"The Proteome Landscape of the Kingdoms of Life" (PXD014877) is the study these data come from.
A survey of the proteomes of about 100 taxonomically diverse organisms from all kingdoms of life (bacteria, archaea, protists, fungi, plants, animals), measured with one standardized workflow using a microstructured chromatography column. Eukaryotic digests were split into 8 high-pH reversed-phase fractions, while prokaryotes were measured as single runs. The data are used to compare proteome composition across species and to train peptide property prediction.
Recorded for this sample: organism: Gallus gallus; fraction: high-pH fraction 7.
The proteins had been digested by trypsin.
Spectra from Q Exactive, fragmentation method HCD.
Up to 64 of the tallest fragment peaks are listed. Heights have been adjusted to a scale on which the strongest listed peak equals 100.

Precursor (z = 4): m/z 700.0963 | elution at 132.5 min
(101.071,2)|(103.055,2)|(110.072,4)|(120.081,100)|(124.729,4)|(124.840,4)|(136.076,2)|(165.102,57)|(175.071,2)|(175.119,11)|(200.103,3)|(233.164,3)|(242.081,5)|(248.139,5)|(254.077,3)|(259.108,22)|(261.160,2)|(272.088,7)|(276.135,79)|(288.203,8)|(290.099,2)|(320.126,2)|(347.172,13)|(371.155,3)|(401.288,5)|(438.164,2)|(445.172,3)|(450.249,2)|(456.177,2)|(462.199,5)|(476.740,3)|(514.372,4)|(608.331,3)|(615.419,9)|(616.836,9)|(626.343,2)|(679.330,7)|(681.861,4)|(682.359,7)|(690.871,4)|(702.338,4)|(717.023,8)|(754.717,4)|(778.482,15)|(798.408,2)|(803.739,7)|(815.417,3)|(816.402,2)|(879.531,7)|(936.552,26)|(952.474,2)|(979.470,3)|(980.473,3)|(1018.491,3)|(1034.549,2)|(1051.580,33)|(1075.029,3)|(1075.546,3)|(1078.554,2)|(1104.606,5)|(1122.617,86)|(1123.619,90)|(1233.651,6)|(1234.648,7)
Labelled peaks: 101.071 = immonium Q | 110.072 = immonium H | 120.081 = immonium F | 175.071 = a2 | 175.119 = y1 | 272.088 = b3-H2O | 290.099 = b3 | 371.155 = b4-H2O | 450.249 = y3 | 476.740 = y7(2+) | 679.330 = y18(3+) | 702.338 = y5 | 717.023 = y19(3+) | 754.717 = y20(3+) | 803.739 = y21(3+) | 815.417 = y6 | 816.402 = y14-NH3(2+) | 952.474 = y7 | 1018.491 = y18(2+) | 1075.029 = y19(2+)
Matches:
1. DSSVFILGNTDRPDASAVHLHDFQR: high, 85%
2. none of these: very low, 15%
Modifications: none | Formula: C121H185N37O40 | Calculated mass: 2796.3580 Da | Error: -0.7 ppm | Share of listed intensity explained: 24% | Backbone bonds with an ion: 10 of 24 | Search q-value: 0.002 | Neutral mass: 2796.356 Da | Order not fixed by the main ion series: D1-S3, G8-V18, H21-D22, F23-Q24
Probable co-eluting peptide: FQADGTYTLIIR [z=2] - 276.135 = b2 | 288.203 = y2 | 347.172 = b3 | 401.288 = y3 | 462.199 = b4 | 514.372 = y4 | 615.419 = y5 | 778.482 = y6 | 879.531 = y7 | 936.552 = y8 | 1051.580 = y9 | 1122.617 = y10